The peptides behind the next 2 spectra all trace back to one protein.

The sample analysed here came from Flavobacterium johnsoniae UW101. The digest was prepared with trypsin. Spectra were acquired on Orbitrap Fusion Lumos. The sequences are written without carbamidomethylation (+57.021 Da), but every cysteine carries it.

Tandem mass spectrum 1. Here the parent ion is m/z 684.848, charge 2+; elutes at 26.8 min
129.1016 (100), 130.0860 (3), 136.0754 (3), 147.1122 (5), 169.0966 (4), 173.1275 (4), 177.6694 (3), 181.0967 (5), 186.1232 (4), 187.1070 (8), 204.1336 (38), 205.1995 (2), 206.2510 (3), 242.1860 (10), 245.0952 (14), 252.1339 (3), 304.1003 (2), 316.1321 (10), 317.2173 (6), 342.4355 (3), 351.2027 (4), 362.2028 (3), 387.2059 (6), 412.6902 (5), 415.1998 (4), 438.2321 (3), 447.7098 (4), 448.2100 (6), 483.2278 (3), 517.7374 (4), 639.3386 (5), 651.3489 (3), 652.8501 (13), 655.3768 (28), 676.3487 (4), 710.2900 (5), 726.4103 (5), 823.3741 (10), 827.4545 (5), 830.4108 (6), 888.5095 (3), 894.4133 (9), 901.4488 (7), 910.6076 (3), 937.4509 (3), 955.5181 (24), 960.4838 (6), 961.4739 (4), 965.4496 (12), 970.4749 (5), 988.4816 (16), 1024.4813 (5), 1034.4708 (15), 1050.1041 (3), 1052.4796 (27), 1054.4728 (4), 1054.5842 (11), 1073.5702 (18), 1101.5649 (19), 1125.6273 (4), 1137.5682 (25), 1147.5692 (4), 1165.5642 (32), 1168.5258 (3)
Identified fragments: 204.13 [y2 +KG], 317.22 [y3 +L], 710.29 [b5], 823.37 [b6 +L], 894.41 [b7 +A], 447.71 [b7^2], 965.45 [b8 +A], 483.23 [b8^2], 1052.48 [b9 +S], 1165.56 [b10 +L], 186.12 [y2-H2O], 187.11 [y2-NH3], 830.41 [b7-CH4SO], 901.45 [b8-CH4SO], 988.48 [b9-CH4SO], 1034.47 [b9-H2O], 517.74 [b9-H2O^2], 1101.56 [b10-CH4SO], 937.45 [a8], 1024.48 [a9], 1137.57 [a10], 652.85 [precursor-CH4SO^2], 136.08 [imm. Y]
Rank 1: M[Oxidation]NREYLAASLKG [high, 99%]
Likely co-fragmented peptide: M[Oxidation]PAVGATAPPVGSAK [z=2] - 147.11 [y1], 245.10 [b2], 316.13 [b3], 362.20 [y4], 415.20 [b4], 655.38 [y7], 726.41 [y8], 827.45 [y9], 955.52 [y11], 1054.58 [y12], 1125.63 [y13]

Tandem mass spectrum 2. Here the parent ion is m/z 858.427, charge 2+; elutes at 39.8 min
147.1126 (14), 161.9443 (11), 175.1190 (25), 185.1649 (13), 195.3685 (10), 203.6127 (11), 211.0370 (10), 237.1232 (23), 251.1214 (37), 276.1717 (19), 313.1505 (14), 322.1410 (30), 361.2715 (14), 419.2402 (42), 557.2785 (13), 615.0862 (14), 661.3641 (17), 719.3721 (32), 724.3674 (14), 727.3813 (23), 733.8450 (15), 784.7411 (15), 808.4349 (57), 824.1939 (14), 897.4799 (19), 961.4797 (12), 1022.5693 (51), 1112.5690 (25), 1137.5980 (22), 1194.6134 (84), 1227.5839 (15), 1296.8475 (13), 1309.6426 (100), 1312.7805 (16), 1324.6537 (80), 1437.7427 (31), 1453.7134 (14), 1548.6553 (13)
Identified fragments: 175.12 [y1 +R], 419.24 [y3 +PF], 661.36 [y5 +IE], 808.43 [y6 +F], 1022.57 [y8 +TI], 1137.60 [y9 +D], 1194.61 [y10 +G], 1309.64 [y11 +D], 1437.74 [y12 +K], 719.37 [y12^2], 251.12 [a2], 276.17 [internal-FK]
Rank 1: MFKDGDTIFIEPFR [high, 99%]

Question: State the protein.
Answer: Succinate dehydrogenase/fumarate reductase iron-sulfur subunit (Fjoh_0675, A5FM51).

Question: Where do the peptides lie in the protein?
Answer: MFKDGDTIFIEPFR (90-103), MNREYLAASLKG (237-248).

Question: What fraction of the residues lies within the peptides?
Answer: 26 out of 248 residues (10%).